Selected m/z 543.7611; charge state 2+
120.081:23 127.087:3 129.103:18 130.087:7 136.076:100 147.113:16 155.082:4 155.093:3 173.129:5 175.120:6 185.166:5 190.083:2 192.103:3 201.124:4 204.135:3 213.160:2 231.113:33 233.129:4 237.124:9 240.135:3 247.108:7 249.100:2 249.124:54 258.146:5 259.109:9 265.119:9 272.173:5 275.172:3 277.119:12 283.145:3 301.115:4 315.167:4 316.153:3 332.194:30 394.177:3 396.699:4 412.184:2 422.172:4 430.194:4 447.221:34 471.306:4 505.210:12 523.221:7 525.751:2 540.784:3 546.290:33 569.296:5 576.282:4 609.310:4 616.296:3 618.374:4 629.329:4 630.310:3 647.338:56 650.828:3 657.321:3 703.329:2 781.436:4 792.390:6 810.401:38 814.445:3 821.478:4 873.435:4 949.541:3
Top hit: EFYTVDGQK
Reliability: high
Calculated monoisotopic mass: 1085.5029 Da
Mass error: +4.3 ppm
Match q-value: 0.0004
Protein: Cell surface hyaluronidase CEMIP2 (CEMIP2, Q9UHN6)
Residues: 382-390
Protein's organism: Homo sapiens
Precursor neutral mass: 1085.508 Da
Order not shown by the fragments: E1-F2
Marked peaks:
120.081 23 Imm-F
127.087 3 none
129.103 18 y1-H2O
130.087 7 y1-NH3
136.076 100 Imm-Y
147.113 16 y1
155.082 4 none
155.093 3 none
173.129 5 int TV-CO
175.120 6 none
185.166 5 none
190.083 2 none
192.103 3 none
201.124 4 int TV
204.135 3 none
213.160 2 none
231.113 33 none
233.129 4 none
237.124 9 int YT-CO
240.135 3 none
247.108 7 int YT-H2O
249.100 2 none
249.124 54 a2
258.146 5 y2-NH3
259.109 9 b2-H2O
265.119 9 int YT
272.173 5 none
275.172 3 y2
277.119 12 b2
283.145 3 none
301.115 4 int DGQ
315.167 4 y3-NH3
316.153 3 int TVD
332.194 30 y3
394.177 3 none
396.699 4 y7-H2O^2
412.184 2 a3
422.172 4 b3-H2O
430.194 4 y4-NH3
447.221 34 y4
471.306 4 none
505.210 12 none
523.221 7 b4-H2O
525.751 2 none
540.784 3 none
546.290 33 y5
569.296 5 none
576.282 4 none
609.310 4 none
616.296 3 none
618.374 4 none
629.329 4 y6-H2O
630.310 3 y6-NH3
647.338 56 y6
650.828 3 none
657.321 3 none
703.329 2 none
781.436 4 none
792.390 6 y7-H2O
810.401 38 y7
814.445 3 none
821.478 4 none
873.435 4 none
949.541 3 none

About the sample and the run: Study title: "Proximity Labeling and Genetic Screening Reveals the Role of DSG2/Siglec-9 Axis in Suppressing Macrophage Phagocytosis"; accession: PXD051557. The analysed material came from Homo sapiens. Protein digestion was performed with trypsin. Fragmentation by HCD; spectra measured on Q Exactive.